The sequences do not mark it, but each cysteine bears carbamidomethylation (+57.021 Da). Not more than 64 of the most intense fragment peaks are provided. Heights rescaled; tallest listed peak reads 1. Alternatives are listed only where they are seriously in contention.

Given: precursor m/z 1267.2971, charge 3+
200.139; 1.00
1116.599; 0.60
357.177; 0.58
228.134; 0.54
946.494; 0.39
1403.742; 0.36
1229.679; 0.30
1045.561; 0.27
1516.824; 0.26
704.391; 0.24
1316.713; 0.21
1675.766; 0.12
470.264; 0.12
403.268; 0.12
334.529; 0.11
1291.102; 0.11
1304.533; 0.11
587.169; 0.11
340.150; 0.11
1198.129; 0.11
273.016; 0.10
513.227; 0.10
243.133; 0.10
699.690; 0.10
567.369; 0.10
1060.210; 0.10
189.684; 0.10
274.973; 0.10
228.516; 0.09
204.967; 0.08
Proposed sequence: NIELSDNTLQM[+15.9949]MKLQYNSGSISSLAVNQTEAQKK [45%]; else NIELSDNTLQMM[+15.9949]KLQYNSGSISSLAVNQTEAQKK [45%]
The fragments leave the site open.
From protein: RND efflux system, outer membrane lipoprotein, NodT family (Fjoh_3226, A5FEY6)
Protein's organism: Flavobacterium johnsoniae
Neutral mass: 3798.869 Da
Explained peaks under the best match:
| m/z | ion |
|---|---|
| 200.139 | a_2 |
| 1116.599 | y_10 |
| 357.177 | b_3 |
| 228.134 | b_2 |
| 946.494 | y_8 |
| 1403.742 | y_13 |
| 1229.679 | y_11 |
| 1045.561 | y_9 |
| 1516.824 | y_14 |
| 704.391 | y_6 |
| 1316.713 | y_12 |
| 470.264 | b_4 |
| 403.268 | y_3 |
| 340.150 | b_3-NH3 |
| 243.133 | internal IE |

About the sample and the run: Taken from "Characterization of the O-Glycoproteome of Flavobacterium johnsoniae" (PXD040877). Biological source: Flavobacterium johnsoniae UW101. The sample was digested using trypsin. Note that the instrument was Orbitrap Fusion Lumos.